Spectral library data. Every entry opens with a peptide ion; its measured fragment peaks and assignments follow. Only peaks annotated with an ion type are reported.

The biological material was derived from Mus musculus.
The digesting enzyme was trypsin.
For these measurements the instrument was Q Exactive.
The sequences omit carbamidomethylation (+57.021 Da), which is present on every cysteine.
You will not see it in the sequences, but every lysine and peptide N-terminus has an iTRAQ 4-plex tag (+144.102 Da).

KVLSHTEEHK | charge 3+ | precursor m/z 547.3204
110.071 | 576 "imm H"
145.108 | 383 "tag ion"
214.640 | 92 "y2++"
291.215 | 1000 "y1"
315.233 | 85 "b3++"
349.744 | 124 "b4-H2O++"
358.747 | 131 "b4++"
394.207 | 133 "y5++"
417.307 | 111 "b1"
418.274 | 100 "b5-H2O++"
427.277 | 135 "b5++"
428.273 | 558 "y2"
453.731 | 109 "y6-H2O++"
468.798 | 141 "b6-H2O++"
488.380 | 76 "a2"
516.373 | 135 "b2"
533.321 | 77 "b7-H2O++"
539.308 | 168 "y3-H2O"
541.318 | 379 "p-H2O+++"
557.314 | 161 "y3"
629.459 | 244 "b3"
668.350 | 96 "y4-H2O"
686.359 | 195 "y4"
688.500 | 83 "a4"
698.480 | 280 "b4-H2O"
716.493 | 120 "b4"
787.407 | 329 "y5"
1011.500 | 75 "y7"
Certainty: high